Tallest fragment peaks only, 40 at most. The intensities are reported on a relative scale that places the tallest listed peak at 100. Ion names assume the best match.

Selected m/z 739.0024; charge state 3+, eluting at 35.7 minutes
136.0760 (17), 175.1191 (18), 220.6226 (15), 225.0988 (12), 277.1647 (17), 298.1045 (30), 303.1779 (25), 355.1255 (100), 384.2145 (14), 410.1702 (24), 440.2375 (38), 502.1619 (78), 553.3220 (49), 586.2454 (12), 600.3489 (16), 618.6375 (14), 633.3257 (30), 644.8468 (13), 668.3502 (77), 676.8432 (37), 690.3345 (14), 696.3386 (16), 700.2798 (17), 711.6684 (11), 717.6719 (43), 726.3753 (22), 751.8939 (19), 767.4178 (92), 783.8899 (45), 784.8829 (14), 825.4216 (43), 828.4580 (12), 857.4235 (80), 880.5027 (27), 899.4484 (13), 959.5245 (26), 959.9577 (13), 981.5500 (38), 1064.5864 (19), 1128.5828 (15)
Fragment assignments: y1 +R = 175.1191, y3 +GA = 303.1779, y4 +H = 440.2375, y4^2 = 220.6226, y5 +L = 553.3220, y5^2 = 277.1647, y6 +D = 668.3502, y7 +V = 767.4178, y7^2 = 384.2145, y8 +I = 880.5027, y9 +T = 981.5500, y10 +M(ox) = 1128.5828, y11^2 +H = 633.3257, y12^2 +S = 676.8432, y13^2 +V = 726.3753, y14^2 +D = 783.8899, y15^2 +F = 857.4235, b3 +(pyro)-QDA = 298.1045, b4 +G = 355.1255, b5 +M(ox) = 502.1619, y10-CH4SO = 1064.5864, y12-CH4SO^2 = 644.8468, y14-CH4SO^2 = 751.8939, y15-CH4SO^2 = 825.4216, p-CH4SO^3 = 717.6719, int(SH) = 225.0988
Top hit: (pyro)-QDAGM(ox)FDVSHM(ox)TIVDLHGAR [99%]
Formula: C93H143N27O32S2; Calculated monoisotopic mass: 2213.9834 Da; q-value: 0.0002; Neutral mass: 2213.985 Da

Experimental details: Digestion protease: trypsin. Spectra were recorded on LTQ Orbitrap Elite using HCD fragmentation.